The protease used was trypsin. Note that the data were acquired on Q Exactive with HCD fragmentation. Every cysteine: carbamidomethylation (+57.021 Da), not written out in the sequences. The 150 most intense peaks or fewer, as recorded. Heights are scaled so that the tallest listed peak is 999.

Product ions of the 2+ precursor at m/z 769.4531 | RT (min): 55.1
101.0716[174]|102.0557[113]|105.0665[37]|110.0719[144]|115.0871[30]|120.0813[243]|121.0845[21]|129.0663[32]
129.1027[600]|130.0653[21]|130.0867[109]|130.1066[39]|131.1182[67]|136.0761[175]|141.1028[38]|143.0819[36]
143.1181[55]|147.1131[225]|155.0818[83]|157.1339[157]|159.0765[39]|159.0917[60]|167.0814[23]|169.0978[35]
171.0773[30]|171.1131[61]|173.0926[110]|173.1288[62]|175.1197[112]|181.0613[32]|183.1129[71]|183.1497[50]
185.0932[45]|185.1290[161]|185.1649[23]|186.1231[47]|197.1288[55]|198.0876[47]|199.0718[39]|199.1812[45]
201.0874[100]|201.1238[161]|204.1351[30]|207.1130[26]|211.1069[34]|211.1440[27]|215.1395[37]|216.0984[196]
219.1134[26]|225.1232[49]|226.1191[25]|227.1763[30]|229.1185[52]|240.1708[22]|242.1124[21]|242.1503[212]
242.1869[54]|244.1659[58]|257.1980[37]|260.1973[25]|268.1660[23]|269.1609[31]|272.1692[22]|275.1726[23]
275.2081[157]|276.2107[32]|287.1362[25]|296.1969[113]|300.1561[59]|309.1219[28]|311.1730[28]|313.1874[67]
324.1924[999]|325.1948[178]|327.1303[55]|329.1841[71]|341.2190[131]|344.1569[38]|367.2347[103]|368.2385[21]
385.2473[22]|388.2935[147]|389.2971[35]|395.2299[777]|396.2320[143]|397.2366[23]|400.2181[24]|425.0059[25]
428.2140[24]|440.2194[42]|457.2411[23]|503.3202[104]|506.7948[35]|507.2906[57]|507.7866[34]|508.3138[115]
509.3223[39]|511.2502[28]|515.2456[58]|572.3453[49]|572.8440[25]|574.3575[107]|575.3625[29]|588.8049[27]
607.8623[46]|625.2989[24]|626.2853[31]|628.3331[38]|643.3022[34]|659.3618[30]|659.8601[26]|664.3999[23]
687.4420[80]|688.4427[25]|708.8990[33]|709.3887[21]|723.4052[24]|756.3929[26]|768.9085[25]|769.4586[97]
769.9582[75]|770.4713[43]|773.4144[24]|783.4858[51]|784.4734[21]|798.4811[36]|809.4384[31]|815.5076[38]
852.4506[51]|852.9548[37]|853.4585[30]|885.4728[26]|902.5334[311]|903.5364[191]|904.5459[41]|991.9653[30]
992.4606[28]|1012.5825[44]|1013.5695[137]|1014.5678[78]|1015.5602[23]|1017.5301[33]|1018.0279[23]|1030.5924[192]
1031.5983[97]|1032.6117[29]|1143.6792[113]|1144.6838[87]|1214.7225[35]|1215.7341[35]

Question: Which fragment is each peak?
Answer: 101.07 imm(Q), 102.06 imm(E), 129.10 y1-H2O, 130.09 y1-NH3, 130.11 y1-H2O M+1, 147.11 y1, 197.13 a2, 207.11 b2-H2O, 225.12 b2, 242.19 y2-H2O, 260.20 y2, 296.20 a3, 324.19 b3, 325.19 b3 M+1, 367.23 a4, 368.24 a4 M+1, 395.23 b4, 396.23 b4 M+1, 397.24 b4 M+2, 506.79 y8-H2O 2+, 507.29 y8-NH3 2+, 508.31 b5, 572.35 y9 2+, 572.84 y9 2+ M+1, 607.86 y10 2+, 1012.58 y8-H2O, 1013.57 y8-NH3, 1014.57 y8-NH3 M+1, 1030.59 y8, 1031.60 y8 M+1, 1143.68 y9, 1144.68 y9 M+1, 1214.72 y10, 1215.73 y10 M+1

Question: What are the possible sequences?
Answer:
1) [Gln->pyro-Glu]-QLVALLKDEERLK: firm, 99%

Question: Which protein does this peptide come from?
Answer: Epsin-2 (EPN2, O95208, Homo sapiens), residues 129 to 141.

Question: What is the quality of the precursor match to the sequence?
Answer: Calculated m/z: 769.4510; error: +2.7 ppm.

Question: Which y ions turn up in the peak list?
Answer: y1, y2, y8, y9 and y10.

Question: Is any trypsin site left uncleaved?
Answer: 2: after K7 and R11.